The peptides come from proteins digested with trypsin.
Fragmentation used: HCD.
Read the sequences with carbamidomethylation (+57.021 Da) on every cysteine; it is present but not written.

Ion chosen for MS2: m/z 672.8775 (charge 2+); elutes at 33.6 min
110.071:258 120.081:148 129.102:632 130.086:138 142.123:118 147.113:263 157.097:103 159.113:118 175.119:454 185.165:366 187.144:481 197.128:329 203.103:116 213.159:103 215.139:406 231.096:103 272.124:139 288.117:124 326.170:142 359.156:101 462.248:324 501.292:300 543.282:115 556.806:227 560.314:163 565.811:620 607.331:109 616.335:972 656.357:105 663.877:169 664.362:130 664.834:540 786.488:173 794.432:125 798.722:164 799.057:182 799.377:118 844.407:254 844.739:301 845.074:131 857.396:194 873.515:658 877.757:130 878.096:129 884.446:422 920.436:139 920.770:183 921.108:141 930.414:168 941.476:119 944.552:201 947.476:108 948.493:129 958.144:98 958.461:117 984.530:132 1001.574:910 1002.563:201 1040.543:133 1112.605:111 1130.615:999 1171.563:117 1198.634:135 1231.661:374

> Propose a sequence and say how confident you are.
1. ITEGASILRQEK, probability 0.99

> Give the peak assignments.
129.102 -> y1-H2O; 130.086 -> y1-NH3; 147.113 -> y1; 187.144 -> a2; 197.128 -> b2-H2O; 203.103 -> internal TE-CO; 215.139 -> b2; 231.096 -> internal TE; 288.117 -> internal TEG; 326.170 -> b3-H2O; 359.156 -> internal TEGA; 501.292 -> y9++; 556.806 -> y10-H2O++; 560.314 -> y4; 565.811 -> y10++; 607.331 -> y11-H2O++; 616.335 -> y11++; 663.877 -> parent-H2O++; 664.362 -> parent-NH3++; 786.488 -> y6; 873.515 -> y7; 944.552 -> y8; 1001.574 -> y9; 1112.605 -> y10-H2O; 1130.615 -> y10; 1198.634 -> b11; 1231.661 -> y11

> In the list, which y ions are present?
y1, y4, y6, y7, y8, y9, y10 and y11.

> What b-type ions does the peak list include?
b2 and b11.

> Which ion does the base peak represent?
Peak at m/z 1130.615, assigned y10: the last 10 residues (EGASILRQEK), charge 1+.

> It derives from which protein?
Protein phosphatase 3 catalytic subunit alpha (PPP3CA, Q08209, Homo sapiens), residues 65 to 76; it is shared, with other genes numbering 1.